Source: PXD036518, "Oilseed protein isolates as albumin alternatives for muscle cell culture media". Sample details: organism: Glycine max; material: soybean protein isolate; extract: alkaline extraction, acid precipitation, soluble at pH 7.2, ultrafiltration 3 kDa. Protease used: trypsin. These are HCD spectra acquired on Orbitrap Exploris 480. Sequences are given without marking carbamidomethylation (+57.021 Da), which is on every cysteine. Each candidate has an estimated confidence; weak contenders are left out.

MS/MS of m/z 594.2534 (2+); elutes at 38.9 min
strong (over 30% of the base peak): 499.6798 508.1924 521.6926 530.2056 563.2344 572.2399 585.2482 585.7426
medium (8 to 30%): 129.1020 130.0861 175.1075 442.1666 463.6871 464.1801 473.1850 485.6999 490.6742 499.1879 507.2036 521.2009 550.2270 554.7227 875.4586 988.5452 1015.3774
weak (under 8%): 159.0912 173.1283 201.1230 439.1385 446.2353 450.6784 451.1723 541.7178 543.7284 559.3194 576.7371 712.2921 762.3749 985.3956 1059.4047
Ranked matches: {"TTSWDLANNK and a calcium ion in place of two protons (+37.947 Da), position not fixed by the fragments": 0.75}
Observed mass: 1186.492 Da
Fragment assignments: y4 at 446.24, y5 +L at 559.32, y6 +D(+37.95) at 712.29, y8 +SW at 985.40, y9^2 +T at 543.73, y1-H2O at 129.10, y1-NH3 at 130.09, a2 at 175.11, p-H2O^2 at 585.25, p-NH3^2 at 585.74, W immonium at 159.09